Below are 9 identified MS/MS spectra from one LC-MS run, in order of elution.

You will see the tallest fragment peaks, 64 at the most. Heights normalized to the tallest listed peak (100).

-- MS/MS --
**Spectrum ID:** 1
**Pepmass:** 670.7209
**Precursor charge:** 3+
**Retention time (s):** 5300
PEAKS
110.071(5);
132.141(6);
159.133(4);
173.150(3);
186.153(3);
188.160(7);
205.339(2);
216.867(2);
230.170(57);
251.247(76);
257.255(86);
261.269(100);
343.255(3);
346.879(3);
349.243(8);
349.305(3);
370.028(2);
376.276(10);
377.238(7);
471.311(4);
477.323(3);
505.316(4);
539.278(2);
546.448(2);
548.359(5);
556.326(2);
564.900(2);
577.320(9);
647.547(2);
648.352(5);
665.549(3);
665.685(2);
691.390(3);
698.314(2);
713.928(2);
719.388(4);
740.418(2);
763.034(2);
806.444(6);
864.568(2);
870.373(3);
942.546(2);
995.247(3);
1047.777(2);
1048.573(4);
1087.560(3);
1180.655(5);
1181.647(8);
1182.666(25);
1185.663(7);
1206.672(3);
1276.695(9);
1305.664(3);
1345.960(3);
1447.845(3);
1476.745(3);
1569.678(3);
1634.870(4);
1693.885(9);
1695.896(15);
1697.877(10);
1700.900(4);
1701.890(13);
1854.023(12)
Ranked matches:
1. [TMT6plex]-FAEAAQK[TMT6plex]EEATK[TMT6plex] [good, 90%]
Calculated mass: 2009.1402 Da
Peak identities: 230.170 = cleaved tag; 376.276 = y(1)+; 577.320 = b(3)+; 349.243 = a(1)+; 377.238 = b(1)+; 806.444 = y(5)+; 548.359 = y(3)+; 648.352 = b(4)+; 1634.870 = b(11)+; 719.388 = b(5)+; 477.323 = y(2)+

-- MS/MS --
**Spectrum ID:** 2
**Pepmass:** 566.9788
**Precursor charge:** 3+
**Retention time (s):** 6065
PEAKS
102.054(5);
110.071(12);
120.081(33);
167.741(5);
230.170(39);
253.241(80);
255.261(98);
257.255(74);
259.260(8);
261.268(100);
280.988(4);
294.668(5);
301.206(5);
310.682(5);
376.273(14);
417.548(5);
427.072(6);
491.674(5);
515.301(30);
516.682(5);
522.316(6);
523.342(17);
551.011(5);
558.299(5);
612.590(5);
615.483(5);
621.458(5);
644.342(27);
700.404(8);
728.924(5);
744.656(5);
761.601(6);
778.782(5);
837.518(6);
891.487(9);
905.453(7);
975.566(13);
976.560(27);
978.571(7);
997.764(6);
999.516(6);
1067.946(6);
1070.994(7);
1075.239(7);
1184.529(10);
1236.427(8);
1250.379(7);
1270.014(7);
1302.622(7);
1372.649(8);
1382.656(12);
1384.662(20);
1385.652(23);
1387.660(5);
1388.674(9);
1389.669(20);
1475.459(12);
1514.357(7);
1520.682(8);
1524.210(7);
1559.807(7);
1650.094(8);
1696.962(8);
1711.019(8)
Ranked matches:
1. [TMT6plex]-AVDEFNDRFK[TMT6plex] [good, 90%]
Calculated mass: 1697.9143 Da
Peak identities: 230.170 = cleaved tag; 120.081 = Imm-F; 515.301 = b(3)+; 644.342 = b(4)+; 523.342 = y(2)+; 376.273 = y(1)+; 891.487 = y(5)-NH3+; 905.453 = b(6)+; 102.054 = Imm-E; 301.206 = b(1)+

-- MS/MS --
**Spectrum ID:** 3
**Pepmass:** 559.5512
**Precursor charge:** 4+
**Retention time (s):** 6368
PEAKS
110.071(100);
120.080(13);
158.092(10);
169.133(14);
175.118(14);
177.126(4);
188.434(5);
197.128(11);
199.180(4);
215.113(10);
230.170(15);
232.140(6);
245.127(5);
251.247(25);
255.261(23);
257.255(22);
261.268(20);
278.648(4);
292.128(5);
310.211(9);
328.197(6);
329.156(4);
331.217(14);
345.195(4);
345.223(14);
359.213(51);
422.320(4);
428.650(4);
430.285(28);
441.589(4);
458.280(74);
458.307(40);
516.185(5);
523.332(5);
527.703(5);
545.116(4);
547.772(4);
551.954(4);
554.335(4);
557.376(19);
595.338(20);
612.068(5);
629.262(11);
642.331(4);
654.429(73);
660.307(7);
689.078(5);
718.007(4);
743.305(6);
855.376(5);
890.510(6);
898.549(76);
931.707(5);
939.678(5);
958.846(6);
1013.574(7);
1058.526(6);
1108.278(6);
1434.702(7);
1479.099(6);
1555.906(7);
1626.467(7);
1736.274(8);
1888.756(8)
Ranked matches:
1. [TMT6plex]-EVHNANDGRDPFPVLIGR [firm, 99%]
Calculated mass: 2234.1759 Da
Peak identities: 110.071 = Imm-H; 898.549 = y(8)+; 458.280 = b(2)+; 654.429 = y(6)+; 359.213 = b(1)+; 458.307 = y(4)+; 430.285 = a(2)+; 595.338 = b(3)+; 557.376 = y(5)+; 230.170 = cleaved tag; 331.217 = a(1)+; 345.223 = y(3)+; 169.133 = int PV-CO; 175.118 = y(1)+; 120.080 = Imm-F; 197.128 = int PV; 158.092 = y(1)-NH3+; 215.113 = y(2)-NH3+; 310.211 = int PVL; 1013.574 = y(9)+; 328.197 = y(3)-NH3+; 232.140 = y(2)+; 245.127 = int PF; 329.156 = int DGR; 554.335 = int PFPVL

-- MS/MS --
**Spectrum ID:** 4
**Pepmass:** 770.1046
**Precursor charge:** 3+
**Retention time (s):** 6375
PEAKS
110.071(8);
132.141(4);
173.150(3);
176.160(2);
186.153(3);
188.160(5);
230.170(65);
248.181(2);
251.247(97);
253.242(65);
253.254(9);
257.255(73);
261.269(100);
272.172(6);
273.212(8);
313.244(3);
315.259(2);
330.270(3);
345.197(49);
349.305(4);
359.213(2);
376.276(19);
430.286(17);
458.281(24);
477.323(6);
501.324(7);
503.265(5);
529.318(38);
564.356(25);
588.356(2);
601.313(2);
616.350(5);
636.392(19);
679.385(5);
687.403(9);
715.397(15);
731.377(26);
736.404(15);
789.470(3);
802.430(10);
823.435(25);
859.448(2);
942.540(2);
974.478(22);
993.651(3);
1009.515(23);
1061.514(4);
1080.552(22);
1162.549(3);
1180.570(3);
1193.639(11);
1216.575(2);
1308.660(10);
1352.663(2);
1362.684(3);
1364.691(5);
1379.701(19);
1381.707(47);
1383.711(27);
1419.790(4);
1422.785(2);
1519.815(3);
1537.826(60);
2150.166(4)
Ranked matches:
1. [TMT6plex]-DGTIDPTEGTVK[TMT6plex]PYK[TMT6plex] [good, 90%]
Calculated mass: 2307.2931 Da
Peak identities: 230.170 = cleaved tag; 345.197 = b(1)+; 731.377 = b(5)+; 636.392 = y(3)+; 376.276 = y(1)+; 503.265 = b(3)+; 616.350 = b(4)+; 993.651 = y(4)+; 789.470 = y(10)++; 588.356 = a(4)+
Probable co-eluting peptide: [TMT6plex]-DIAWSGDSTK[TMT6plex]/2 at m/z 769.42, with 458.281 = b(2)+; 477.323 = y(2)+; 529.318 = b(3)+; 564.356 = y(3)+; 679.385 = y(4)+; 715.397 = b(4)+; 736.404 = y(5)+; 802.430 = b(5)+; 823.435 = y(6)+; 859.448 = b(6)+; 974.478 = b(7)+; 1009.515 = y(7)+; 1061.514 = b(8)+; 1080.552 = y(8)+; 1193.639 = y(9)+

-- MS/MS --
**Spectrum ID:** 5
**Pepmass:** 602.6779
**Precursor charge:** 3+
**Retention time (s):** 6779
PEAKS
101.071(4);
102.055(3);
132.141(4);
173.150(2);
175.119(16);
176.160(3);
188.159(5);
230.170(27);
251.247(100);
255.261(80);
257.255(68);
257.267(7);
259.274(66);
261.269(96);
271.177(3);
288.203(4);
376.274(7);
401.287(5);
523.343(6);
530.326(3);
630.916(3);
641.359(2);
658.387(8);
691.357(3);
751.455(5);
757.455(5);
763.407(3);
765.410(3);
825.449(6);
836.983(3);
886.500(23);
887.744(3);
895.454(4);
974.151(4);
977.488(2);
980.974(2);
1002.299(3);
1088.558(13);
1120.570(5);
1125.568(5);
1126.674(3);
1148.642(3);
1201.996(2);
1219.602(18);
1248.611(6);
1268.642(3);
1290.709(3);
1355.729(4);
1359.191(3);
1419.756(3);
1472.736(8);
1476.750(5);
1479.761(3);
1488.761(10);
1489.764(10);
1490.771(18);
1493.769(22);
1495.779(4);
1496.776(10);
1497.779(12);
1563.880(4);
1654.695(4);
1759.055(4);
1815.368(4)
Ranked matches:
1. [TMT6plex]-K[TMT6plex]MSDEVQEIIR [good, 90%]
Calculated mass: 1805.0123 Da
Peak identities: 230.170 = cleaved tag; 886.500 = y(7)+; 1219.602 = y(10)+; 175.119 = y(1)+; 1088.558 = y(9)+; 658.387 = y(5)+; 401.287 = y(3)+; 757.455 = y(6)+; 101.071 = Imm-Q; 288.203 = y(2)+; 102.055 = Imm-E; 1148.642 = b(6)+; 271.177 = y(2)-NH3+; 530.326 = y(4)+; 641.359 = y(5)-NH3+

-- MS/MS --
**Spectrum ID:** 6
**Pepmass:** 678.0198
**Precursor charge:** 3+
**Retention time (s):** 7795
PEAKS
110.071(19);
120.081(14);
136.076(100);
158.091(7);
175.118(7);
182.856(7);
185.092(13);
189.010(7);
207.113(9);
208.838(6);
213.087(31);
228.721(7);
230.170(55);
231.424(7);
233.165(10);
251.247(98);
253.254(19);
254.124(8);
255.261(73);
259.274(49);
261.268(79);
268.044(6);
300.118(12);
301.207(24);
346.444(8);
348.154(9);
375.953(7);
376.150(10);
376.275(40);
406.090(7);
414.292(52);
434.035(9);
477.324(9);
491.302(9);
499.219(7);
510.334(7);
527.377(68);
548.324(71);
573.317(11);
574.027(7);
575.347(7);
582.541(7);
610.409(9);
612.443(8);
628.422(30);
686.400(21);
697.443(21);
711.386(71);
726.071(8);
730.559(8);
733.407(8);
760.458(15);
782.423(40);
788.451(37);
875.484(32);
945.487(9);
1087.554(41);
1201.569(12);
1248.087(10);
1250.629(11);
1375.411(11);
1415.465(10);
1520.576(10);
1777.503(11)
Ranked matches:
1. [TMT6plex]-AILTC[Carbamidomethyl]SPDYAYGDK[TMT6plex] [firm, 99%]
Calculated mass: 2031.0389 Da
Peak identities: 136.076 = Imm-Y; 711.386 = y(4)+; 548.324 = y(3)+; 527.377 = b(3)+; 230.170 = cleaved tag; 414.292 = b(2)+; 376.275 = y(1)+; 782.423 = y(5)+; 788.451 = b(5)+; 875.484 = b(6)+; 213.087 = int PD; 628.422 = b(4)+; 301.207 = b(1)+; 760.458 = a(5)+; 185.092 = int SP; 300.118 = int SPD; 1250.629 = b(9)+; 376.150 = int PDY; 491.302 = y(2)+; 610.409 = b(4)-H2O+; 945.487 = y(6)+

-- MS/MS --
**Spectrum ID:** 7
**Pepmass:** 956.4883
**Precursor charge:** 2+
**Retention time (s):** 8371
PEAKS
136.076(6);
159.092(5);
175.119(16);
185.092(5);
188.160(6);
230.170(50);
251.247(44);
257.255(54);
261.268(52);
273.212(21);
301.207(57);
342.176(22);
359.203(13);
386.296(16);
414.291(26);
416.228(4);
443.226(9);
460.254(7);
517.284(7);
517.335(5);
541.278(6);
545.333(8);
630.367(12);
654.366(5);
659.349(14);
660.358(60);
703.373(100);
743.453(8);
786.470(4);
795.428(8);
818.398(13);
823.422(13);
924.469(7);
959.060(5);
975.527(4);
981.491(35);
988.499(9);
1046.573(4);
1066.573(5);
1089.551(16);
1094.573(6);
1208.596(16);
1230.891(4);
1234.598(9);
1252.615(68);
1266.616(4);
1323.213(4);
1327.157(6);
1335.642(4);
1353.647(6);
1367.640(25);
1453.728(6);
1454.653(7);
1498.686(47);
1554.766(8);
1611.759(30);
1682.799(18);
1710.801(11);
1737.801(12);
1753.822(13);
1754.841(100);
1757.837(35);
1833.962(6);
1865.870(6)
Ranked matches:
1. [TMT6plex]-AIMDYTGIDGSVTPSR [firm, 99%]
Calculated mass: 1910.9611 Da
Peak identities: 703.373 = y(7)+; 1252.615 = y(12)+; 660.358 = b(4)+; 301.207 = b(1)+; 230.170 = cleaved tag; 1498.686 = y(14)+; 981.491 = b(7)+; 1611.759 = y(15)+; 414.291 = b(2)+; 1367.640 = y(13)+; 342.176 = y(3)-NH3+; 273.212 = a(1)+; 386.296 = a(2)+; 1089.551 = y(11)+; 175.119 = y(1)+; 818.398 = y(8)+; 823.422 = b(5)+; 359.203 = y(3)+; 443.226 = y(4)-NH3+; 988.499 = y(10)+; 1234.598 = y(12)-H2O+; 795.428 = a(5)+; 545.333 = b(3)+; 460.254 = y(4)+; 924.469 = b(6)+; 1094.573 = b(8)+; 1353.647 = b(11)+; 136.076 = Imm-Y; 1066.573 = a(8)+; 185.092 = int PS; 517.335 = a(3)+; 1266.616 = b(10)+; 1335.642 = b(11)-H2O+

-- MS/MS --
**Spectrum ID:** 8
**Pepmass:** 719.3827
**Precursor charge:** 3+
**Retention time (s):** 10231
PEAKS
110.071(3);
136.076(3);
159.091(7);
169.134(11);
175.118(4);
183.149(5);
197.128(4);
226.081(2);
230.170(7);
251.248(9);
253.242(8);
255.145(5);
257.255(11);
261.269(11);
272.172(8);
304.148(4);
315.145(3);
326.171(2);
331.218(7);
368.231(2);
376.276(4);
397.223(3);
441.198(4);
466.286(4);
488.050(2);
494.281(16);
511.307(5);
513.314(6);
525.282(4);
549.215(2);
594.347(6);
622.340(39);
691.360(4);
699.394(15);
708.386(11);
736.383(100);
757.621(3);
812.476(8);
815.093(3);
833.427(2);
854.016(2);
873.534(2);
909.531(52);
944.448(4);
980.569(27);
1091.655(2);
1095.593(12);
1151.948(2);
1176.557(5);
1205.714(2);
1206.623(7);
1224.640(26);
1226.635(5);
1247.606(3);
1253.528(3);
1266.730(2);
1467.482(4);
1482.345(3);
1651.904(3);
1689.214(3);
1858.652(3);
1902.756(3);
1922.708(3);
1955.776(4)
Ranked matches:
1. [TMT6plex]-TYQNPVEDAPLWQLPR [firm, 99%]
Calculated mass: 2155.1265 Da
Peak identities: 736.383 = b(4)+; 909.531 = y(7)+; 622.340 = b(3)+; 980.569 = y(8)+; 1224.640 = y(10)+; 494.281 = b(2)+; 699.394 = y(5)+; 1095.593 = y(9)+; 169.134 = int PV-CO; 708.386 = a(4)+; 812.476 = y(6)+; 272.172 = y(2)+; 331.218 = b(1)+; 1206.623 = y(10)-H2O+; 159.091 = Imm-W; 230.170 = cleaved tag; 594.347 = a(3)+; 513.314 = y(4)+; 255.145 = y(2)-NH3+; 525.282 = int PLWQ; 466.286 = a(2)+; 197.128 = int PV; 175.118 = y(1)+; 441.198 = int PVED; 397.223 = int PLW; 315.145 = int WQ; 136.076 = Imm-Y; 1247.606 = b(9)+; 368.231 = y(3)-NH3+; 833.427 = b(5)+; 326.171 = int PVE

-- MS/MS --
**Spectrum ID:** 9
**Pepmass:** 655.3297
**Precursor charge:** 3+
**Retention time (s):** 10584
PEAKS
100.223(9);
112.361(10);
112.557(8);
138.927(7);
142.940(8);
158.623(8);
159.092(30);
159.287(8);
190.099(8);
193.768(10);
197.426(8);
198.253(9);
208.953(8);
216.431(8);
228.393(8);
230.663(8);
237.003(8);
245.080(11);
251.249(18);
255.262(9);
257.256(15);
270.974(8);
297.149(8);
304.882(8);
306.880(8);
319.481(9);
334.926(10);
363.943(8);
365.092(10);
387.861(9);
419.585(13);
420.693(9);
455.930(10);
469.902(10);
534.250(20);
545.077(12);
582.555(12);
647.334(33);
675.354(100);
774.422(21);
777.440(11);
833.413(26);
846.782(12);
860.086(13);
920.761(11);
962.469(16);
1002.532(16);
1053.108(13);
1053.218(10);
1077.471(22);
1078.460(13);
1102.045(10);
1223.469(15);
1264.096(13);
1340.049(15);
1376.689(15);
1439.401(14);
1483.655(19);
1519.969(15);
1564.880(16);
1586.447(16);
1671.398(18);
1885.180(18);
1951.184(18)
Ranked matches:
1. [TMT6plex]-TTQDVLDEWLAC[Carbamidomethyl]QR [firm, 99%]
Calculated mass: 1962.9672 Da
Peak identities: 675.354 = b(4)+; 647.334 = y(5)+; 159.092 = Imm-W; 833.413 = y(6)+; 1077.471 = y(8)+; 774.422 = b(5)+; 534.250 = y(4)+; 962.469 = y(7)+; 1002.532 = b(7)+

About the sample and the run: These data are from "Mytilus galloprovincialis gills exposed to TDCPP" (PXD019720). organism=Mytilus galloprovincialis. Sample conditions: run type: fraction series; material: gills; mixed conditions: control, solvent control (acetone) and TDCPP 10 µg/L at 7 and 28 days; extract: high pH reversed-phase peptide fraction; fraction: fraction 4. Digest: trypsin. Instrument | LTQ Orbitrap Elite.